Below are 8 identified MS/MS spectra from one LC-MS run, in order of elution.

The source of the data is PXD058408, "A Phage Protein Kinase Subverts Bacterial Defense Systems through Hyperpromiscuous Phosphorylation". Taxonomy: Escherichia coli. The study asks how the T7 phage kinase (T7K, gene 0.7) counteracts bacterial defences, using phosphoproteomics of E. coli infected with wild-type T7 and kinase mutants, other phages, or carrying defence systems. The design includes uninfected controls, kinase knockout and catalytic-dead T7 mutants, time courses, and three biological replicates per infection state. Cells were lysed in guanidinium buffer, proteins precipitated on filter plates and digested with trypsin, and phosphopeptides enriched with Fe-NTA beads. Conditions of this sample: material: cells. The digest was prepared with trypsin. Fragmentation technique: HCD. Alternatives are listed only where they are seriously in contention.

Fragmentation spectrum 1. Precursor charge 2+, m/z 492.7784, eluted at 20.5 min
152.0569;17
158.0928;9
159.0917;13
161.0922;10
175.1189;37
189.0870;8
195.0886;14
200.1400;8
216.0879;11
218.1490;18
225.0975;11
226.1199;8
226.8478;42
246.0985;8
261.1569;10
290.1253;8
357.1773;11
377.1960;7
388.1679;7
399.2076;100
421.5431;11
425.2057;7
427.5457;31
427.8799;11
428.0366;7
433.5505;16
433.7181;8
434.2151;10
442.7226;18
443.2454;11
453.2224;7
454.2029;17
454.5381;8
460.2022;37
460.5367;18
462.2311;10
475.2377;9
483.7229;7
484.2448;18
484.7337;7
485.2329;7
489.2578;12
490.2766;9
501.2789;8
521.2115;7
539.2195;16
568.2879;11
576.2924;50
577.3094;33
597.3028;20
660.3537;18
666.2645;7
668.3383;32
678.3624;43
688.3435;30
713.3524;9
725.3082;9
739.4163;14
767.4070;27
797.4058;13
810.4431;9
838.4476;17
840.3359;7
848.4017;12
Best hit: RPEVDAVAK (prob. 0.90)
Modifications: none; Chemical formula: C42H73N13O14; Order not fixed by the main ion series: R1-D5
Fragment matches:
152.0569;17 n/a
158.0928;9 n/a
159.0917;13 n/a
161.0922;10 n/a
175.1189;37 n/a
189.0870;8 n/a
195.0886;14 n/a
200.1400;8 y2-H2O
216.0879;11 n/a
218.1490;18 y2
225.0975;11 n/a
226.1199;8 n/a
226.8478;42 n/a
246.0985;8 n/a
261.1569;10 n/a
290.1253;8 n/a
357.1773;11 n/a
377.1960;7 n/a
388.1679;7 n/a
399.2076;100 n/a
421.5431;11 n/a
425.2057;7 n/a
427.5457;31 n/a
427.8799;11 n/a
428.0366;7 n/a
433.5505;16 n/a
433.7181;8 n/a
434.2151;10 n/a
442.7226;18 n/a
443.2454;11 n/a
453.2224;7 n/a
454.2029;17 n/a
454.5381;8 n/a
460.2022;37 n/a
460.5367;18 n/a
462.2311;10 n/a
475.2377;9 n/a
483.7229;7 n/a
484.2448;18 n/a
484.7337;7 n/a
485.2329;7 n/a
489.2578;12 n/a
490.2766;9 n/a
501.2789;8 n/a
521.2115;7 n/a
539.2195;16 n/a
568.2879;11 n/a
576.2924;50 n/a
577.3094;33 n/a
597.3028;20 b5
660.3537;18 n/a
666.2645;7 n/a
668.3383;32 b6
678.3624;43 n/a
688.3435;30 n/a
713.3524;9 n/a
725.3082;9 n/a
739.4163;14 a7
767.4070;27 b7
797.4058;13 n/a
810.4431;9 y8-H2O
838.4476;17 b8
840.3359;7 n/a
848.4017;12 n/a

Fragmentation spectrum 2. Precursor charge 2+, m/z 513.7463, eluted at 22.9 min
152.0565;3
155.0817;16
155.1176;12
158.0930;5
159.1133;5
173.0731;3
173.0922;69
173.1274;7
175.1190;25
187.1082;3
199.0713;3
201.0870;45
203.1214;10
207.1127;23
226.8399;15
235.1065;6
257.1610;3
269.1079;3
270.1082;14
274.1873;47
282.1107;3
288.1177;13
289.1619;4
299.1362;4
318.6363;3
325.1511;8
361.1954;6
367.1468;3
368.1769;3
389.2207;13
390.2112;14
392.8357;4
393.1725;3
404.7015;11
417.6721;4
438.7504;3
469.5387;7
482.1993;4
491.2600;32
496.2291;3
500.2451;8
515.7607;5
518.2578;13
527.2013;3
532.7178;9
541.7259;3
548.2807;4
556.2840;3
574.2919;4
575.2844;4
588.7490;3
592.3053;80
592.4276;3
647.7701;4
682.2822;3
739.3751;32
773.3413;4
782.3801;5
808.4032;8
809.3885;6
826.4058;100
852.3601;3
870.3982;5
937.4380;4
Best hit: AESFTTTNR (prob. 0.99)
Modifications: none; Chemical formula: C42H67N13O17; Order not fixed by the main ion series: A1-E2
Fragment matches:
152.0565;3 n/a
155.0817;16 n/a
155.1176;12 n/a
158.0930;5 y1-NH3
159.1133;5 n/a
173.0731;3 n/a
173.0922;69 a2
173.1274;7 n/a
175.1190;25 y1
187.1082;3 n/a
199.0713;3 n/a
201.0870;45 b2
203.1214;10 n/a
207.1127;23 internal-SF-CO
226.8399;15 n/a
235.1065;6 internal-SF
257.1610;3 n/a
269.1079;3 n/a
270.1082;14 b3-H2O
274.1873;47 n/a
282.1107;3 n/a
288.1177;13 b3
289.1619;4 y2
299.1362;4 n/a
318.6363;3 n/a
325.1511;8 n/a
361.1954;6 n/a
367.1468;3 n/a
368.1769;3 n/a
389.2207;13 n/a
390.2112;14 y3
392.8357;4 n/a
393.1725;3 n/a
404.7015;11 y7-H2O 2+
417.6721;4 n/a
438.7504;3 n/a
469.5387;7 n/a
482.1993;4 n/a
491.2600;32 y4
496.2291;3 n/a
500.2451;8 n/a
515.7607;5 n/a
518.2578;13 n/a
527.2013;3 n/a
532.7178;9 n/a
541.7259;3 n/a
548.2807;4 n/a
556.2840;3 n/a
574.2919;4 y5-H2O
575.2844;4 y5-NH3
588.7490;3 n/a
592.3053;80 y5
592.4276;3 n/a
647.7701;4 n/a
682.2822;3 n/a
739.3751;32 y6
773.3413;4 n/a
782.3801;5 n/a
808.4032;8 n/a
809.3885;6 n/a
826.4058;100 y7
852.3601;3 n/a
870.3982;5 n/a
937.4380;4 y8-H2O

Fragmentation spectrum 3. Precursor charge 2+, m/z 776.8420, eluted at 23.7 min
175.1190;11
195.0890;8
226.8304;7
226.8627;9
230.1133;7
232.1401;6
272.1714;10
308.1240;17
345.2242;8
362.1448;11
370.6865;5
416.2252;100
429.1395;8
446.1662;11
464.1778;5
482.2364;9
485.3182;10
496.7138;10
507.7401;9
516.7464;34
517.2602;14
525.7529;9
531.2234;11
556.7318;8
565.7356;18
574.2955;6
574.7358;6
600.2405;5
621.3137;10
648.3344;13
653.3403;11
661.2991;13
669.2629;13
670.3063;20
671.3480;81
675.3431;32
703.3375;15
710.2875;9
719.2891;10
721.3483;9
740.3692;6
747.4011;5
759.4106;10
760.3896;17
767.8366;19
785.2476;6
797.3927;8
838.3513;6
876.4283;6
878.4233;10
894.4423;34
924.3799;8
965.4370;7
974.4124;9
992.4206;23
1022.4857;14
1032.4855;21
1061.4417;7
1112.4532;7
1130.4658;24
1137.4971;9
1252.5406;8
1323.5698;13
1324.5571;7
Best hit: QTADDGSTSTEDIGR (prob. 0.90)
Modifications: none; Chemical formula: C59H97N19O30; Order not fixed by the main ion series: Q1-T2, T8-D12
Fragment matches:
175.1190;11 y1
195.0890;8 n/a
226.8304;7 n/a
226.8627;9 n/a
230.1133;7 b2
232.1401;6 y2
272.1714;10 n/a
308.1240;17 n/a
345.2242;8 y3
362.1448;11 n/a
370.6865;5 n/a
416.2252;100 n/a
429.1395;8 n/a
446.1662;11 n/a
464.1778;5 n/a
482.2364;9 n/a
485.3182;10 n/a
496.7138;10 n/a
507.7401;9 n/a
516.7464;34 n/a
517.2602;14 n/a
525.7529;9 n/a
531.2234;11 n/a
556.7318;8 n/a
565.7356;18 n/a
574.2955;6 n/a
574.7358;6 n/a
600.2405;5 n/a
621.3137;10 n/a
648.3344;13 n/a
653.3403;11 n/a
661.2991;13 n/a
669.2629;13 n/a
670.3063;20 n/a
671.3480;81 n/a
675.3431;32 n/a
703.3375;15 n/a
710.2875;9 n/a
719.2891;10 n/a
721.3483;9 n/a
740.3692;6 n/a
747.4011;5 n/a
759.4106;10 n/a
760.3896;17 n/a
767.8366;19 precursor-H2O 2+
785.2476;6 n/a
797.3927;8 n/a
838.3513;6 n/a
876.4283;6 n/a
878.4233;10 y8
894.4423;34 n/a
924.3799;8 n/a
965.4370;7 y9
974.4124;9 n/a
992.4206;23 n/a
1022.4857;14 y10
1032.4855;21 n/a
1061.4417;7 n/a
1112.4532;7 n/a
1130.4658;24 n/a
1137.4971;9 y11
1252.5406;8 y12
1323.5698;13 y13
1324.5571;7 n/a

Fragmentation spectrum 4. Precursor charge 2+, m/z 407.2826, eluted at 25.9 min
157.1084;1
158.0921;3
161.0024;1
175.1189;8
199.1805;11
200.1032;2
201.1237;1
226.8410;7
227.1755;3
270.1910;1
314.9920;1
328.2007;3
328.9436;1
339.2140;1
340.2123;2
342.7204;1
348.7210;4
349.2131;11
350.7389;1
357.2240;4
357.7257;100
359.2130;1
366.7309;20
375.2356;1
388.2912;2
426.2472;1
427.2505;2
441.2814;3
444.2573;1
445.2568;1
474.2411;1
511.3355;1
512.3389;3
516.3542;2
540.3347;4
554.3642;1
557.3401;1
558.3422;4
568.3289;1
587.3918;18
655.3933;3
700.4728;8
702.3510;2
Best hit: LLAQKLK (prob. 0.98)
Modifications: none; Chemical formula: C38H72N10O9; Order not fixed by the main ion series: L6-K7
Fragment matches:
157.1084;1 n/a
158.0921;3 n/a
161.0024;1 n/a
175.1189;8 n/a
199.1805;11 a2
200.1032;2 n/a
201.1237;1 n/a
226.8410;7 n/a
227.1755;3 b2
270.1910;1 n/a
314.9920;1 n/a
328.2007;3 n/a
328.9436;1 n/a
339.2140;1 n/a
340.2123;2 n/a
342.7204;1 n/a
348.7210;4 n/a
349.2131;11 n/a
350.7389;1 y6 2+
357.2240;4 n/a
357.7257;100 n/a
359.2130;1 n/a
366.7309;20 n/a
375.2356;1 n/a
388.2912;2 y3
426.2472;1 n/a
427.2505;2 n/a
441.2814;3 n/a
444.2573;1 n/a
445.2568;1 n/a
474.2411;1 n/a
511.3355;1 n/a
512.3389;3 n/a
516.3542;2 y4
540.3347;4 n/a
554.3642;1 b5
557.3401;1 n/a
558.3422;4 n/a
568.3289;1 n/a
587.3918;18 y5
655.3933;3 n/a
700.4728;8 y6
702.3510;2 n/a

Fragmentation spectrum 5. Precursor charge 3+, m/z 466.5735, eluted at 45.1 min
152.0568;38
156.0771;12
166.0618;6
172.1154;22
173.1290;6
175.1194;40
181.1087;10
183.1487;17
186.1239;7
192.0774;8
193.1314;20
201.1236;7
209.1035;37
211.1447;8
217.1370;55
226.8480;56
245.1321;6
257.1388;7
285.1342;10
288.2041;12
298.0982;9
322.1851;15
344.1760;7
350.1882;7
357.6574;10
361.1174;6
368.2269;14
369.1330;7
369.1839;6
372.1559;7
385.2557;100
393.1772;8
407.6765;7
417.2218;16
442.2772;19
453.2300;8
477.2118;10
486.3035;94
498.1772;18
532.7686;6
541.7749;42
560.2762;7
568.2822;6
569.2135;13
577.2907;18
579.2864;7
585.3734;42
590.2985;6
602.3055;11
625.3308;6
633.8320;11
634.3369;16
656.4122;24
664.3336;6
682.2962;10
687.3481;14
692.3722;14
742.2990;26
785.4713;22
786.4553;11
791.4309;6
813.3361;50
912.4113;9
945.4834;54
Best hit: MLAHC[+57.0215]EAVTPIR (prob. 0.99)
Modifications: carbamidomethylation on C5; Chemical formula: C59H100N18O17S2; Order not fixed by the main ion series: C5-E6
Fragment matches:
152.0568;38 n/a
156.0771;12 n/a
166.0618;6 n/a
172.1154;22 n/a
173.1290;6 internal-VT-CO
175.1194;40 y1
181.1087;10 internal-AH-CO
183.1487;17 internal-PI-CO
186.1239;7 n/a
192.0774;8 n/a
193.1314;20 y3 2+
201.1236;7 internal-VT
209.1035;37 internal-AH
211.1447;8 internal-PI
217.1370;55 a2
226.8480;56 n/a
245.1321;6 b2
257.1388;7 n/a
285.1342;10 n/a
288.2041;12 y2
298.0982;9 internal-HC[+57.0215]
322.1851;15 internal-LAH
344.1760;7 n/a
350.1882;7 n/a
357.6574;10 n/a
361.1174;6 internal-C[+57.0215]EA
368.2269;14 y3-NH3
369.1330;7 internal-AHC[+57.0215]
369.1839;6 n/a
372.1559;7 n/a
385.2557;100 y3
393.1772;8 n/a
407.6765;7 n/a
417.2218;16 n/a
442.2772;19 n/a
453.2300;8 b4
477.2118;10 n/a
486.3035;94 y4
498.1772;18 internal-AHC[+57.0215]E
532.7686;6 y9-H2O 2+
541.7749;42 y9 2+
560.2762;7 n/a
568.2822;6 y10-H2O 2+
569.2135;13 n/a
577.2907;18 y10 2+
579.2864;7 n/a
585.3734;42 y5
590.2985;6 n/a
602.3055;11 n/a
625.3308;6 y11-NH3 2+
633.8320;11 y11 2+
634.3369;16 y11 2+ iso1
656.4122;24 y6
664.3336;6 n/a
682.2962;10 n/a
687.3481;14 n/a
692.3722;14 n/a
742.2990;26 b6
785.4713;22 n/a
786.4553;11 n/a
791.4309;6 n/a
813.3361;50 b7
912.4113;9 b8
945.4834;54 y8

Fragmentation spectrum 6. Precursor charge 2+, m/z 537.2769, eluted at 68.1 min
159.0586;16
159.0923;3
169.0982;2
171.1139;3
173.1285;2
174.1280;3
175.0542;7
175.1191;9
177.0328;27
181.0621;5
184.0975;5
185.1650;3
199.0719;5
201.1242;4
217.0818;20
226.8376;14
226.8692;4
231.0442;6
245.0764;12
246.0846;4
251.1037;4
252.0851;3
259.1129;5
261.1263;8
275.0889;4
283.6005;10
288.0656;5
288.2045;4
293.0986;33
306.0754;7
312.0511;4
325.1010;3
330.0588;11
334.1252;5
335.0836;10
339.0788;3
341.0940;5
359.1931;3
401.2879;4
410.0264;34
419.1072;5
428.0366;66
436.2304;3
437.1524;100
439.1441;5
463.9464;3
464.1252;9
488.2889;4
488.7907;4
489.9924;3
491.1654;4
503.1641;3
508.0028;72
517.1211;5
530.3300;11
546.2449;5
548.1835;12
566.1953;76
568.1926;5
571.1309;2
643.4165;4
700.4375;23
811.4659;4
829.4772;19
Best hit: DEEGLEIIR (prob. 0.90)
Modifications: none; Chemical formula: C45H76N12O18; Order not fixed by the main ion series: D1-E2
Fragment matches:
159.0586;16 n/a
159.0923;3 n/a
169.0982;2 n/a
171.1139;3 n/a
173.1285;2 n/a
174.1280;3 n/a
175.0542;7 n/a
175.1191;9 y1
177.0328;27 n/a
181.0621;5 n/a
184.0975;5 n/a
185.1650;3 n/a
199.0719;5 n/a
201.1242;4 n/a
217.0818;20 a2
226.8376;14 n/a
226.8692;4 n/a
231.0442;6 n/a
245.0764;12 b2
246.0846;4 n/a
251.1037;4 n/a
252.0851;3 n/a
259.1129;5 n/a
261.1263;8 n/a
275.0889;4 n/a
283.6005;10 n/a
288.0656;5 n/a
288.2045;4 y2
293.0986;33 n/a
306.0754;7 n/a
312.0511;4 n/a
325.1010;3 n/a
330.0588;11 n/a
334.1252;5 n/a
335.0836;10 n/a
339.0788;3 n/a
341.0940;5 n/a
359.1931;3 n/a
401.2879;4 y3
410.0264;34 n/a
419.1072;5 n/a
428.0366;66 n/a
436.2304;3 n/a
437.1524;100 n/a
439.1441;5 n/a
463.9464;3 n/a
464.1252;9 n/a
488.2889;4 n/a
488.7907;4 n/a
489.9924;3 n/a
491.1654;4 n/a
503.1641;3 n/a
508.0028;72 n/a
517.1211;5 n/a
530.3300;11 y4
546.2449;5 n/a
548.1835;12 n/a
566.1953;76 n/a
568.1926;5 n/a
571.1309;2 n/a
643.4165;4 y5
700.4375;23 y6
811.4659;4 y7-H2O
829.4772;19 y7

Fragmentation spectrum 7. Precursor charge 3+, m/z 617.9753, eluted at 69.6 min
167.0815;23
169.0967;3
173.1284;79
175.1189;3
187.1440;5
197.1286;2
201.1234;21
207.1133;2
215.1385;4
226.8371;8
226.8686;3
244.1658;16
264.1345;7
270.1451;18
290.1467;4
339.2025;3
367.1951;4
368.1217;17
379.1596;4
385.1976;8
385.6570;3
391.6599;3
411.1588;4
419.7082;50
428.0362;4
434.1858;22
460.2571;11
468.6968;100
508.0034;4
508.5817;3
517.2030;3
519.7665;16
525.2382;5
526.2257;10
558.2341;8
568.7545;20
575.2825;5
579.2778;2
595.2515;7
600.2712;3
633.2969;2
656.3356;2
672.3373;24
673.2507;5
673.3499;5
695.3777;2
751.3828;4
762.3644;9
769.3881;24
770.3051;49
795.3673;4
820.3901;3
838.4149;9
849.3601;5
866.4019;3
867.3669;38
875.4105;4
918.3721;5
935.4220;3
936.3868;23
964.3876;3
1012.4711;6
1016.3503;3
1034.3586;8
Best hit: LTNPDVTVHLEVEDDR (prob. 0.90)
Modifications: none; Chemical formula: C78H126N22O30; Order not fixed by the main ion series: L1-T2, P4-D5, V6-V8, L10-D14
Fragment matches:
167.0815;23 n/a
169.0967;3 n/a
173.1284;79 n/a
175.1189;3 y1
187.1440;5 a2
197.1286;2 b2-H2O
201.1234;21 n/a
207.1133;2 n/a
215.1385;4 b2
226.8371;8 n/a
226.8686;3 n/a
244.1658;16 n/a
264.1345;7 n/a
270.1451;18 n/a
290.1467;4 y2
339.2025;3 n/a
367.1951;4 n/a
368.1217;17 n/a
379.1596;4 n/a
385.1976;8 n/a
385.6570;3 n/a
391.6599;3 n/a
411.1588;4 n/a
419.7082;50 n/a
428.0362;4 n/a
434.1858;22 n/a
460.2571;11 n/a
468.6968;100 n/a
508.0034;4 n/a
508.5817;3 y13 3+
517.2030;3 n/a
519.7665;16 n/a
525.2382;5 n/a
526.2257;10 n/a
558.2341;8 n/a
568.7545;20 n/a
575.2825;5 n/a
579.2778;2 n/a
595.2515;7 n/a
600.2712;3 n/a
633.2969;2 n/a
656.3356;2 y11 2+
672.3373;24 n/a
673.2507;5 n/a
673.3499;5 n/a
695.3777;2 n/a
751.3828;4 n/a
762.3644;9 y13 2+
769.3881;24 n/a
770.3051;49 n/a
795.3673;4 n/a
820.3901;3 n/a
838.4149;9 n/a
849.3601;5 n/a
866.4019;3 n/a
867.3669;38 n/a
875.4105;4 y7
918.3721;5 n/a
935.4220;3 n/a
936.3868;23 n/a
964.3876;3 n/a
1012.4711;6 y8
1016.3503;3 n/a
1034.3586;8 n/a

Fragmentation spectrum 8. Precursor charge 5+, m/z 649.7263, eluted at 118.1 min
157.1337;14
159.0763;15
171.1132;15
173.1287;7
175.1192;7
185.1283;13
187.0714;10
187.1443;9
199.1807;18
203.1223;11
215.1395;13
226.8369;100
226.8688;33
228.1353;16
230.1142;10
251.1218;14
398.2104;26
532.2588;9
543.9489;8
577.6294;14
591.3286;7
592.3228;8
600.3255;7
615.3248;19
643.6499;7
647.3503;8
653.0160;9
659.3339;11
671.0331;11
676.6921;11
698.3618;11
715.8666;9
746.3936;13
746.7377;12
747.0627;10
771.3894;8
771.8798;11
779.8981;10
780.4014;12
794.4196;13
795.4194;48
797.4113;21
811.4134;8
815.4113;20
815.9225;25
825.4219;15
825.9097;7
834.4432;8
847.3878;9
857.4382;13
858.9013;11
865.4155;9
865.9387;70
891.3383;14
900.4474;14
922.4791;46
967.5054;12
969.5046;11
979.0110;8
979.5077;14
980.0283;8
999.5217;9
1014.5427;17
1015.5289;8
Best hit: DANDTGSTEVQVALLTAQINHLQGHFAEHK (prob. 0.90)
Modifications: none; Chemical formula: C139H218N42O48; Order not fixed by the main ion series: D1-A2, N3-E9, V10-V12, N20-K30
Fragment matches:
157.1337;14 n/a
159.0763;15 a2
171.1132;15 n/a
173.1287;7 n/a
175.1192;7 n/a
185.1283;13 n/a
187.0714;10 b2
187.1443;9 n/a
199.1807;18 n/a
203.1223;11 n/a
215.1395;13 n/a
226.8369;100 n/a
226.8688;33 n/a
228.1353;16 n/a
230.1142;10 n/a
251.1218;14 n/a
398.2104;26 n/a
532.2588;9 n/a
543.9489;8 y14 3+
577.6294;14 y15 3+
591.3286;7 n/a
592.3228;8 n/a
600.3255;7 n/a
615.3248;19 y16 3+
643.6499;7 n/a
647.3503;8 n/a
653.0160;9 y17 3+
659.3339;11 y11 2+
671.0331;11 n/a
676.6921;11 y18 3+
698.3618;11 n/a
715.8666;9 y12 2+
746.3936;13 n/a
746.7377;12 n/a
747.0627;10 n/a
771.3894;8 y13-NH3 2+
771.8798;11 n/a
779.8981;10 y13 2+
780.4014;12 y13 2+ iso1
794.4196;13 n/a
795.4194;48 n/a
797.4113;21 n/a
811.4134;8 n/a
815.4113;20 y14 2+
815.9225;25 n/a
825.4219;15 n/a
825.9097;7 n/a
834.4432;8 n/a
847.3878;9 n/a
857.4382;13 y15-NH3 2+
858.9013;11 n/a
865.4155;9 n/a
865.9387;70 y15 2+
891.3383;14 b9
900.4474;14 n/a
922.4791;46 y16 2+
967.5054;12 n/a
969.5046;11 n/a
979.0110;8 y17 2+
979.5077;14 y17 2+ iso1
980.0283;8 n/a
999.5217;9 n/a
1014.5427;17 y18 2+
1015.5289;8 n/a